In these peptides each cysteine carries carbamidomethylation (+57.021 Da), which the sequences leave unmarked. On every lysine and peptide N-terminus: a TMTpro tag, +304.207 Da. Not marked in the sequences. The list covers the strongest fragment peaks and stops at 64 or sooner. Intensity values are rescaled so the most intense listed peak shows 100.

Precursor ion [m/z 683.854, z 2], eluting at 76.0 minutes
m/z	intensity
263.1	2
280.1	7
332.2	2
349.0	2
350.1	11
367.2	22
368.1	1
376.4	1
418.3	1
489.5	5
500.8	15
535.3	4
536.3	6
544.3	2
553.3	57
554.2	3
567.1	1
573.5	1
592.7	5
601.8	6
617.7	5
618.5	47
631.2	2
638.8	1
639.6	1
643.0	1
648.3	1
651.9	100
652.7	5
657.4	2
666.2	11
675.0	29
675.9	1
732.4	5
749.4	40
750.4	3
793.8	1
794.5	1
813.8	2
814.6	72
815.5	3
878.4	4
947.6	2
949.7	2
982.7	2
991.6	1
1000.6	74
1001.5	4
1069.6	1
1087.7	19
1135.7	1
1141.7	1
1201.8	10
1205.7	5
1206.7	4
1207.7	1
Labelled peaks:
280.1	y2
367.2	y3
553.3	y4
749.4	y6
878.4	y7
489.5	b2
618.5	b3
814.6	b5
1000.6	b6
1087.7	b7
1201.8	b8
263.1	y2-NH3
350.1	y3-NH3
535.3	y4-H2O
536.3	y4-NH3
732.4	y6-NH3
675.0	parent-H2O^2
368.1	y3+i
554.2	y4+i
750.4	y6+i
815.5	b5+i
1001.5	b6+i
Sequence: ALEPVWSNM(ox)
Confidence: 0.99
Mods: oxidation on M9
Calculated mass: 1365.6923 Da
Matched intensity: 69%
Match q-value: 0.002
From protein: Coproheme decarboxylase (chdC, A0A5P2CTL3)
Protein positions: 104-112
Precursor neutral mass: 1365.693 Da

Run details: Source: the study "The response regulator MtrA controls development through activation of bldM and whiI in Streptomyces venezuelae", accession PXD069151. The sample comes from Streptomyces venezuelae. Sample details: strain: NRRL B-65442; material: mycelium from agar colonies; time: 5 days; mixed channels: wild type and mtrA deletion, each on MYM agar and R2YE agar; genome: NZ_CP018074.1. Proteins were subjected to digestion with trypsin. Spectra were acquired by CID fragmentation; the instrument was Orbitrap Eclipse. Fragment m/z values are accurate only to about 0.5.